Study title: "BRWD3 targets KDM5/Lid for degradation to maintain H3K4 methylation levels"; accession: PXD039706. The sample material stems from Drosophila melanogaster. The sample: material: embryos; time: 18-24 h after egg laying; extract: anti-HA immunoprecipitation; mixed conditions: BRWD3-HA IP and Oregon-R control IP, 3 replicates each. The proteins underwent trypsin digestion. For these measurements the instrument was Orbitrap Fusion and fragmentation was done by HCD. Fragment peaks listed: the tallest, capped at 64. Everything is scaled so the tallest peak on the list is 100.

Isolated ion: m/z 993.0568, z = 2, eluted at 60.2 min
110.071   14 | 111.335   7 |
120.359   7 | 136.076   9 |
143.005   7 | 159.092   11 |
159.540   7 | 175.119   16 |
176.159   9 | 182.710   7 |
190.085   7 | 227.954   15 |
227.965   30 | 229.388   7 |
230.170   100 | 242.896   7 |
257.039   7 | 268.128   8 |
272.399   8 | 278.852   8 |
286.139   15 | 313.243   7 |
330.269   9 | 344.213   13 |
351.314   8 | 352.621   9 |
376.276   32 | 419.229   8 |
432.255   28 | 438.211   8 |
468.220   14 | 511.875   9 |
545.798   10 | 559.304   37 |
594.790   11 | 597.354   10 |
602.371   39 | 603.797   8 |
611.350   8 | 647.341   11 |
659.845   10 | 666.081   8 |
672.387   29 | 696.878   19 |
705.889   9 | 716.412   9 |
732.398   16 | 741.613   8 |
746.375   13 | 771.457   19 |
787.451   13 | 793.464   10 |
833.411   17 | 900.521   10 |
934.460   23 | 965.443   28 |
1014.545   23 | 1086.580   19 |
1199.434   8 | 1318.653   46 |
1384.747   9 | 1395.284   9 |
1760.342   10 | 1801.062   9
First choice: [+229.1629]-NSQLVQDAIANPEK[+229.1629] (very strong)
Mods: a TMT 6/10/11-plex tag on the N-terminus and a TMT 6/10/11-plex tag on K14; Molecular formula: C80[13C]8H147N21[15N]2O28; Precursor mass error: -0.2 ppm; Intensity explained: 33%; Cleavages seen: 9 of 13; Organism: Drosophila melanogaster
Fragment ions: whole tag (230.170); b(1) (344.213); y(1) (376.276); b(3) (559.304); y(3) (602.371); b(4) (672.387); y(4) (716.412); b(5) (771.457); y(5) (787.451); b(7) (1014.545)